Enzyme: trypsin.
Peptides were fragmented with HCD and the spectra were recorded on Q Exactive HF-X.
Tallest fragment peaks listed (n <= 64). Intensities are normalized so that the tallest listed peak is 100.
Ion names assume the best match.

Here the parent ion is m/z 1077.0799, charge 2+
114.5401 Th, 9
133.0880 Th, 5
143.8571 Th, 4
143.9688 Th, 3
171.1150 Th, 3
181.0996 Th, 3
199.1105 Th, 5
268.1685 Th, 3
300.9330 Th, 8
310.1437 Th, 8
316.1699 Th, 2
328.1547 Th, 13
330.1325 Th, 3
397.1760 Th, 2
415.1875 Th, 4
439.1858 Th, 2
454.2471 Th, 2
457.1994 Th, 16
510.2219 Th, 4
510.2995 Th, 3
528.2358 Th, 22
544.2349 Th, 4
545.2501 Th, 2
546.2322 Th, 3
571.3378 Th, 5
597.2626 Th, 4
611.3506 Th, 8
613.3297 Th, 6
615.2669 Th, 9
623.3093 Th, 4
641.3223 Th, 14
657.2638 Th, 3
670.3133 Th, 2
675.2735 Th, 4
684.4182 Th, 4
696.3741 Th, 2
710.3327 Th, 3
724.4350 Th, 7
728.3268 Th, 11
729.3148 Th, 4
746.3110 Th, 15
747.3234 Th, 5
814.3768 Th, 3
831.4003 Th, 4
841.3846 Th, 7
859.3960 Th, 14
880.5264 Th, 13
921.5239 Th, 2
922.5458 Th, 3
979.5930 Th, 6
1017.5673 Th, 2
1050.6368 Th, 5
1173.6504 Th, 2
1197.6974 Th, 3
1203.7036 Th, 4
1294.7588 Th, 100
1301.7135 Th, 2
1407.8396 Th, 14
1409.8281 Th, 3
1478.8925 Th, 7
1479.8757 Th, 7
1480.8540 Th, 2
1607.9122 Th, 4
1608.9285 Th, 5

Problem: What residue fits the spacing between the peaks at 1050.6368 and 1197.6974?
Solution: Difference 147.0606, in line with phenylalanine (F) (residue mass 147.0684).

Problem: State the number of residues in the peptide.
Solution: The peptide has 20 residues.

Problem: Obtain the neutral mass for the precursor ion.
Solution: Evaluating 2 × (m/z − 1.00728) gives 2152.145 Da.

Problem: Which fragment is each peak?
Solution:
510.2995: y4+
611.3506: y5+
724.4350: y6+
880.5264: y8+
979.5930: y9+
1050.6368: y10+
1197.6974: y11+
1294.7588: y12+
1407.8396: y13+
1478.8925: y14+
1607.9122: y15+
546.2322: b5+
675.2735: b6+
746.3110: b7+
859.3960: b8+
657.2638: b6-H2O+
841.3846: b8-H2O+
831.4003: a8+
171.1150: internal AV
181.0996: internal PT-H2O
199.1105: internal PT
310.1437: internal PTE-H2O
316.1699: internal PFA
328.1547: internal PTE
330.1325: internal EEA
415.1875: internal SPTE
457.1994: internal PTEE
528.2358: internal PTEEA
641.3223: internal PTEEAL
1608.9285: y15+ 13C

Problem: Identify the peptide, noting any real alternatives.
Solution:
1. MSPTEEALPFAVGVITSYLK - 99%

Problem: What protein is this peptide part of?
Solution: N-acetyldiaminopimelate deacetylase (CNY62_08965, A0A1D2LED5, Brochothrix thermosphacta), residues 351 to 370; it is shared, with other genes numbering 1.